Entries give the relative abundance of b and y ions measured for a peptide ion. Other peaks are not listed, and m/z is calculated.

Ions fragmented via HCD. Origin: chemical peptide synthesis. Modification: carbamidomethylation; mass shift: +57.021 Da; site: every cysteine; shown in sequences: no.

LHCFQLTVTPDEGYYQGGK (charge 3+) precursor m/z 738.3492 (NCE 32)
147.113|0.06 [y1]
204.134|0.04 [y2]
251.150|0.26 [b2]
261.156|0.20 [y3]
343.658|0.09 [b5^2]
389.214|0.18 [y4]
400.200|0.04 [b6^2]
411.181|0.18 [b3]
450.723|0.13 [b7^2]
500.258|0.01 [b8^2]
550.781|0.13 [b9^2]
552.278|0.28 [y5]
557.246|0.70 [y10^2]
558.249|0.20 [b4]
607.770|0.19 [y11^2]
686.308|0.34 [b5]
715.341|0.11 [y6]
721.343|0.02 [b12^2]
764.370|0.01 [y14^2]
772.362|0.32 [y7]
799.392|0.29 [b6]
900.440|0.21 [b7]
901.405|0.39 [y8]
999.508|0.10 [b8]
1016.432|0.29 [y9]
1100.556|0.07 [b9]
1113.485|1.00 [y10]
1214.532|0.21 [y11]
1313.601|0.04 [y12]
1414.649|0.01 [y13]

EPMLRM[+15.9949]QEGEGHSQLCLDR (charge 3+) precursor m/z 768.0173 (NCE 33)
175.119|0.39 [y1]
227.103|0.04 [b2]
290.146|0.03 [y2]
403.230|0.04 [y3]
514.751|0.32 [y8^2]
543.261|0.29 [y9^2]
563.261|0.30 [y4]
636.294|0.16 [y11^2]
676.345|0.38 [y5]
700.815|0.04 [y12^2]
706.308|0.13 [b12^2]
749.824|0.10 [b13^2]
804.403|0.35 [y6]
813.854|0.03 [b14^2]
838.362|0.08 [y14^2]
891.435|1.00 [y7]
1006.953|0.04 [b17^2]
1028.494|0.12 [y8]
1031.465|0.04 [b8]
1038.475|0.05 [y17^2]
1085.516|0.13 [y9]
1217.529|0.04 [b10]
1271.580|0.08 [y11]
1274.550|0.08 [b11]

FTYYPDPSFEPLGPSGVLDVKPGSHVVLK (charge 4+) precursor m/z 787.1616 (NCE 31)
147.113|0.05 [y1]
249.123|0.15 [b2]
260.197|0.07 [y2]
359.265|0.10 [y3]
412.187|0.19 [b3]
418.753|0.07 [y8^2]
458.334|0.03 [y4]
482.801|0.05 [y9^2]
483.293|0.03 [y14^3]
532.335|0.12 [y10^2]
544.654|0.10 [y16^3]
563.661|0.05 [y17^3]
575.250|0.15 [b4]
589.848|0.02 [y11^2]
595.393|0.02 [y5]
633.707|0.59 [y19^3]
646.390|0.07 [y12^2]
672.303|0.02 [b5]
724.435|0.11 [y14^2]
739.446|0.02 [y7]
767.951|0.09 [y15^2]
787.106|0.15 [y23^3]
816.478|0.54 [y16^2]
836.499|0.50 [y8]
844.988|0.78 [y17^2]
857.799|0.07 [y25^3]
901.530|0.22 [y18^2]
912.153|0.02 [y26^3]
950.057|1.00 [y19^2]
964.594|0.10 [y9]
971.415|0.13 [b8]
1014.578|0.06 [y20^2]
1063.662|0.11 [y10]
1088.112|0.03 [y21^2]
1118.483|0.04 [b9]
1178.689|0.05 [y11]
1180.155|0.03 [y23^2]
1247.526|0.13 [b10]
1291.773|0.07 [y12]

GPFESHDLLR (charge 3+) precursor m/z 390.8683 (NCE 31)
155.081|0.34 [b2]
175.119|0.27 [y1]
288.203|0.13 [y2]
327.190|0.39 [y5^2]
370.706|0.69 [y6^2]
401.287|0.30 [y3]
435.227|0.25 [y7^2]
508.762|1.00 [y8^2]
516.314|0.62 [y4]
653.373|0.26 [y5]
740.405|0.68 [y6]
869.448|0.20 [y7]

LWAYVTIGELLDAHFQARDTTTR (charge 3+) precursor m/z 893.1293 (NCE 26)
175.119|0.17 [y1]
300.171|0.35 [b2]
371.208|0.34 [b3]
652.329|0.12 [y11^2]
766.384|0.13 [y13^2]
822.926|0.13 [y14^2]
865.451|0.35 [b15^2]
887.448|0.61 [y15^2]
915.958|0.92 [y16^2]
972.500|0.27 [y17^2]
1023.024|1.00 [y18^2]
1072.558|0.61 [y19^2]
1154.090|0.44 [y20^2]
1189.609|0.71 [y21^2]

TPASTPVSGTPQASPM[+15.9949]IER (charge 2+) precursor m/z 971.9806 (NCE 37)
175.119|0.31 [y1]
199.108|1.00 [b2]
270.145|0.87 [b3]
304.162|0.15 [y2]
357.177|0.47 [b4]
417.246|0.13 [y3]
458.225|0.10 [b5]
522.761|0.11 [y9^2]
564.281|0.05 [y4]
661.334|0.20 [y5]
748.366|0.12 [y6]
819.403|0.11 [y7]
947.461|0.06 [y8]
1044.514|0.55 [y9]
1145.562|0.06 [y10]
1202.583|0.12 [y11]
1289.615|0.25 [y12]
1388.684|0.06 [y13]
1485.737|0.28 [y14]

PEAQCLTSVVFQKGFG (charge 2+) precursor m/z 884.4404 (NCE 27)
223.108|0.05 [y2]
227.103|0.50 [b2]
280.129|0.03 [y3]
298.140|0.40 [b3]
408.224|0.98 [y4]
426.198|0.56 [b4]
536.283|0.39 [y5]
586.229|0.28 [b5]
683.351|1.00 [y6]
699.313|0.43 [b6]
771.393|0.11 [y14^2]
773.390|0.52 [b14^2]
782.420|0.72 [y7]
800.361|0.26 [b7]
846.924|0.40 [b15^2]
881.488|0.14 [y8]
887.393|0.17 [b8]
986.461|0.36 [b9]
1069.568|0.55 [y10]
1085.530|0.73 [b10]
1182.652|0.24 [y11]
1232.598|0.25 [b11]
1342.682|0.43 [y12]
1360.657|0.19 [b12]
1470.741|0.11 [y13]
1541.778|0.16 [y14]

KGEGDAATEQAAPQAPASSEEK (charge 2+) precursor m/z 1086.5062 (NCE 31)
147.113|0.03 [y1]
276.155|0.07 [y2]
315.166|0.06 [b3]
487.215|0.19 [b5]
492.230|0.14 [y4]
558.252|0.06 [b6]
579.262|0.15 [y5]
629.289|0.10 [b7]
713.334|0.06 [b15^2]
730.337|0.11 [b8]
747.352|0.92 [y7]
818.389|0.31 [y8]
859.379|0.13 [b9]
946.448|0.04 [y9]
987.438|0.11 [b10]
1022.459|0.04 [y21^2]
1043.500|1.00 [y10]
1058.475|0.16 [b11]
1114.537|0.20 [y11]
1129.512|0.53 [b12]
1185.575|0.11 [y12]
1313.633|0.04 [y13]
1354.623|0.09 [b14]
1425.661|0.24 [b15]
1442.676|0.06 [y14]
1543.724|0.06 [y15]
1614.761|0.05 [y16]
1685.798|0.04 [y17]